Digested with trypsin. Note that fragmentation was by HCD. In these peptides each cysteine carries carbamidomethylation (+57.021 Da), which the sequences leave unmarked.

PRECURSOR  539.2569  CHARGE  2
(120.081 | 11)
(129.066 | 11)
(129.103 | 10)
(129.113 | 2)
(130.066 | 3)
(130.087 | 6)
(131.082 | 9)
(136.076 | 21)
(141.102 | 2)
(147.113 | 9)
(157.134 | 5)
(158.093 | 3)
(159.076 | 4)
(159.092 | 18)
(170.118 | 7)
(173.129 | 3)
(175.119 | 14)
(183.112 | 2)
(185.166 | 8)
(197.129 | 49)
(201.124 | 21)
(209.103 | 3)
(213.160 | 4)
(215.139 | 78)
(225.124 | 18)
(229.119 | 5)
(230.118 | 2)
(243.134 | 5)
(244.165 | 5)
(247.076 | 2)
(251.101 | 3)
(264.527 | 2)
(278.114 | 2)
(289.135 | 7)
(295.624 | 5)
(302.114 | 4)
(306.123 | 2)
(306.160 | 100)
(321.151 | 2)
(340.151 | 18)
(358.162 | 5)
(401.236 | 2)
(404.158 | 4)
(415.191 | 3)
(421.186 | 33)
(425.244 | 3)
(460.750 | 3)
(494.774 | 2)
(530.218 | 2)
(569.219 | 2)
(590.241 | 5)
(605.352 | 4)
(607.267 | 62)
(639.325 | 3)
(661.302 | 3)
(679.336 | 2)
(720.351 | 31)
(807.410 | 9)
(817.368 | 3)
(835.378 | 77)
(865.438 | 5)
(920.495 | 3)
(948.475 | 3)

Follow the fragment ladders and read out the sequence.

Converting the precursor at m/z 539.2569 (2+) to neutral mass gives 1076.499 Da.

y ions in order from the C-terminus, measured from water plus a proton (19.018):
y1 175.119: +156.101 = R
y2 306.160: +131.041 = M
y3 421.186: +115.026 = D
y4 607.267: +186.081 = W
y5 720.351: +113.084 = L/I
y6 835.378: +115.027 = D
What is left from the last y ion to MH+: 242.13 = a mass that would fit E + L/I, or K + N

b ions: N-terminus first, starting mass one proton (1.007):
b2 243.134: +242.127 = a mass that would fit E + L/I, or K + N
b3 358.162: +115.028 = D

Together the steps give [gap 242.127]DLWDMR, with each open stretch written as its mass. Each L may be isoleucine.

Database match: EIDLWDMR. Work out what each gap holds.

242.127 Da is EI, whose residues add up to 242.127.
Its calculated mass is 1076.496 Da, and the precursor gives 1076.499.

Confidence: 0.99
Marked peaks: 306.160 y2, 215.139 a2, 835.378 y6, 607.267 y4, 421.186 y3, 720.351 y5, 201.124 int(ID-CO), 225.124 b2-H2O, 340.151 b3-H2O, 159.092 imm W, 175.119 y1, 289.135 y2-NH3, 590.241 y4-NH3, 229.119 int(ID), 295.624 y4-NH3++, 358.162 b3, 243.134 b2, 302.114 int(WD), 404.158 y3-NH3, 158.093 y1-NH3, 817.368 y6-H2O, 247.076 int(DM), 129.113 imm R